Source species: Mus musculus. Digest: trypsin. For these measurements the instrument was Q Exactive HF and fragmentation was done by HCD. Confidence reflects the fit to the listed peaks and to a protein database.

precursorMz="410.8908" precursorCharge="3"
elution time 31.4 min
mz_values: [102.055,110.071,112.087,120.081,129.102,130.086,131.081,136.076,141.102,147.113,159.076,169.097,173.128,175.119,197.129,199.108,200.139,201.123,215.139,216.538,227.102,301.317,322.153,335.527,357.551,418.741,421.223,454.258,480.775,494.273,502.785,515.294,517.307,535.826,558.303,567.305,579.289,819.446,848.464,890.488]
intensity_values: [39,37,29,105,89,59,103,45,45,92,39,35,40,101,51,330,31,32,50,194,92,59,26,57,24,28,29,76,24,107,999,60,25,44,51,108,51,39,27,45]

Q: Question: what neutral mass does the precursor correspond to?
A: Multiplying (m/z − 1.00728) by 3 gives a neutral mass of 1229.651 Da.

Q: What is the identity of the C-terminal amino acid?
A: Arginine, R.

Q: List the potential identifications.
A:
  PEPAYRLTQR, probability 99%

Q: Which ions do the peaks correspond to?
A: 102.055 immonium E | 112.087 immonium R-NH3 | 136.076 immonium Y | 141.102 internal PA-CO | 169.097 internal PA | 175.119 y(1) | 197.129 internal LT-H2O | 199.108 a(2) | 215.139 internal LT | 227.102 b(2) | 335.527 y(8)+++ | 418.741 y(6)++ | 454.258 y(7)++ | 494.273 y(8)-NH3++ | 502.785 y(8)++ | 517.307 y(4) | 558.303 y(9)-H2O++ | 567.305 y(9)++ | 819.446 y(6)-NH3 | 890.488 y(7)-NH3